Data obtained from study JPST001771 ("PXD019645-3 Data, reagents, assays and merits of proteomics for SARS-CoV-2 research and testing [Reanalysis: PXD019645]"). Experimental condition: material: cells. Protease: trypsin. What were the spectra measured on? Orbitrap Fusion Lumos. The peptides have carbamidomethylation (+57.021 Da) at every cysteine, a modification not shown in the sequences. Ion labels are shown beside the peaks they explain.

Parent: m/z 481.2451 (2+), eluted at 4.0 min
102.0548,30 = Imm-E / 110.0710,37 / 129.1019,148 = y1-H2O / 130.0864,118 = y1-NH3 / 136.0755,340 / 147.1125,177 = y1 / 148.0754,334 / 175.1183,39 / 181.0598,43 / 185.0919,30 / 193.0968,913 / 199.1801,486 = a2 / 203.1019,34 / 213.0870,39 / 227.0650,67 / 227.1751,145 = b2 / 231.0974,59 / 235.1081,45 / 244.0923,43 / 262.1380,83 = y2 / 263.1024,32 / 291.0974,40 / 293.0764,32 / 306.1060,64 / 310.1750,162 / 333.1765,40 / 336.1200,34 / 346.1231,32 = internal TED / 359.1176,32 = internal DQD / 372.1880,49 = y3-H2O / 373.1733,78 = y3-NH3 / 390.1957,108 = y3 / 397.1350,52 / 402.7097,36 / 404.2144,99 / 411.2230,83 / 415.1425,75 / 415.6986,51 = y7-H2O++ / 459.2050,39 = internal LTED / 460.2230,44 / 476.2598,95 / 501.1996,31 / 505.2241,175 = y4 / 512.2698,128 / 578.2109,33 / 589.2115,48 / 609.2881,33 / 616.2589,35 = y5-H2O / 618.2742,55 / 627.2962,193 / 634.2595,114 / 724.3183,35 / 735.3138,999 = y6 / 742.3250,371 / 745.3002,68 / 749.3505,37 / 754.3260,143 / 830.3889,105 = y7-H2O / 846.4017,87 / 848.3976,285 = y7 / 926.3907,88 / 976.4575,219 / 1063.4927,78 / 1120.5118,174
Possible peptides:
- ILTEDQDK (prob. 99%)
Formula: C40H68N10O17 | Bonds covered: 6 of 7 | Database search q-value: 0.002 | Order taken from the database: T3-E4